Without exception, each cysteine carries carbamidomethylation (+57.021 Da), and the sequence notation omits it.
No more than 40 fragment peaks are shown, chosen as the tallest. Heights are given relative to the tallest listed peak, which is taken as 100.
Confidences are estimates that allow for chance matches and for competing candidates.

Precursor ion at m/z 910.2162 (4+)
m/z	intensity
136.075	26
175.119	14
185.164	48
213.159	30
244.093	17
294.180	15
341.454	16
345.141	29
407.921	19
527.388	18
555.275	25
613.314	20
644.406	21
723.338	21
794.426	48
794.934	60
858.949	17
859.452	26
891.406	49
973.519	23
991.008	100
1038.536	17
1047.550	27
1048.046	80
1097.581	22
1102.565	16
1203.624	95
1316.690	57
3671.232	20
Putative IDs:
1) VLADDVYDPITNEVLYTEGTLITEEEAKEIVR, 90%
Elemental formula: C161H257N37O58
Precursor error: +1.6 ppm
Protein match: DNA-directed RNA polymerase subunit beta' (rpoC, B9L7J7)
Residues: 823-854
Precursor neutral mass: 3636.836 Da
Peak assignments:
136.075: immonium Y
175.119: y1
185.164: a2
213.159: b2
244.093: int. NE
345.141: int. TNE
555.275: int. PITNE
613.314: b6
644.406: y5
794.426: y14++
794.934: y14++ isotope
858.949: y15++
859.452: y15++ isotope
891.406: b8
973.519: y8
991.008: y17++
1038.536: y18-H2O++
1047.550: y18++
1102.565: y9
1203.624: y10
1316.690: y11

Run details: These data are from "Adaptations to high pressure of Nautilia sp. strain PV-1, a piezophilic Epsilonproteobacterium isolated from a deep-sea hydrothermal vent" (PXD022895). Organism of origin: Nautilia sp. PV-1. Experimental condition: strain: PV-1; material: cells; genome: NZ_CP026530. Enzymatic digestion was performed using trypsin. Acquisition was done on Q Exactive HF.